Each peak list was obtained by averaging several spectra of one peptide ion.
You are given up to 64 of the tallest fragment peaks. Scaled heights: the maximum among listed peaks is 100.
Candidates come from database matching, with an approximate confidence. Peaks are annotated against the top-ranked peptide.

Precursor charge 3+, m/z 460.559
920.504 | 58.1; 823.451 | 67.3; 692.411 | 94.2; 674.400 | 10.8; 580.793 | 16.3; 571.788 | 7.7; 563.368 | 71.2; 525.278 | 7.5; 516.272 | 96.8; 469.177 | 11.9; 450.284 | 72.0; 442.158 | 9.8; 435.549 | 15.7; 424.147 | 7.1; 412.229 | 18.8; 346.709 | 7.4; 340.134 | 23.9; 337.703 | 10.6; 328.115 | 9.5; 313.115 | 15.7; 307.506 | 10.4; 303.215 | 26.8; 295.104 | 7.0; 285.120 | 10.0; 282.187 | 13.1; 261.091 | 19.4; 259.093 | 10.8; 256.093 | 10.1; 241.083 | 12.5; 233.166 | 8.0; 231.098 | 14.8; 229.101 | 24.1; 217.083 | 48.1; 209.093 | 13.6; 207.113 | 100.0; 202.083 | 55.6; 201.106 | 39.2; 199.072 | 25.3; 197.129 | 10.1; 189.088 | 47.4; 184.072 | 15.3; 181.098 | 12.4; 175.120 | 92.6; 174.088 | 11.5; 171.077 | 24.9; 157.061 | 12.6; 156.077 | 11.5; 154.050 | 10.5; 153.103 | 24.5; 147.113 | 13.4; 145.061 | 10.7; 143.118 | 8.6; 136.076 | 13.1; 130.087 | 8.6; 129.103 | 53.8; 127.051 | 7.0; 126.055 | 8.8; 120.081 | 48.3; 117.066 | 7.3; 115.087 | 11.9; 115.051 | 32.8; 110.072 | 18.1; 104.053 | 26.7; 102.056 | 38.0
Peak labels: {"imm. E": 102.056, "imm. M": 104.053, "b2": 115.051, "int GS-CO": 117.066, "imm. F": 120.081, "int GS-H2O": 127.051, "int GS": 145.061, "a3": 174.088, "y1": 175.120, "b3-H2O": 184.072, "int SE-CO": 189.088, "int SE-H2O": 199.072, "int PM-CO": 201.106, "b3": 202.083, "int SE": 217.083, "int PM": 229.101, "int EE-CO": 231.098, "int EE-H2O": 241.083, "int EE": 259.093, "int ME": 261.091, "y4++": 282.187, "y2": 303.215, "b4-H2O": 313.115, "y5-H2O++": 337.703, "y5++": 346.709, "y6++": 412.229, "b5-H2O": 442.158, "y3": 450.284, "y8-H2O++": 516.272, "y8++": 525.278, "y4": 563.368, "y9-H2O++": 580.793, "y5-H2O": 674.400, "y5": 692.411, "y6": 823.451, "y7": 920.504}
Proposed peptide: GGSEEPMELFKR (0.99)
Chemical formula: C59H94N16O20S | Monoisotopic mass: 1378.6551 Da | Residues the ladder does not order: none

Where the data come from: This sample is of Escherichia coli origin. The technique used to fragment the peptides was HCD.